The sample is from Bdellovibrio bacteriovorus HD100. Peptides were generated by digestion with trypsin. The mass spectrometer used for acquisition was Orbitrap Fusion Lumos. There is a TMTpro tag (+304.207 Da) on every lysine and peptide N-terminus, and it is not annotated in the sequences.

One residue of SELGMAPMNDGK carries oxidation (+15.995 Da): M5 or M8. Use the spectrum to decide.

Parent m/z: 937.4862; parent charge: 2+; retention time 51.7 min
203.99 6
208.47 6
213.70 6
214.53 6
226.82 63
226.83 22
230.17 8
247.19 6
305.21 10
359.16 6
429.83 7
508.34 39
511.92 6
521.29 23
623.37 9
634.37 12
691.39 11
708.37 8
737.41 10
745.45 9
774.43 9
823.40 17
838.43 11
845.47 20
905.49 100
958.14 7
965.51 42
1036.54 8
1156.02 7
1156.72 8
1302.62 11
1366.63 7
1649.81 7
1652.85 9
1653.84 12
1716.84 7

The modification must be on M5, not on M8, to fit b5 at 838.43, y6 at 965.51 and y7 at 1036.54. The site of modification is M5; the peptide is SELGM[Oxidation]APMNDGK.

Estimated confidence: almost certain, 99%
Interpreted peaks: 508.34 = y2; 623.37 = y3; 737.41 = y4; 965.51 = y6; 1036.54 = y7; 521.29 = b2; 634.37 = b3; 691.39 = b4; 838.43 = b5; 1366.63 = b10; 774.43 = b5-CH4SO; 845.47 = b6-CH4SO; 1302.62 = b10-CH4SO; 905.49 = precursor-CH4SO++; 305.21 = whole tag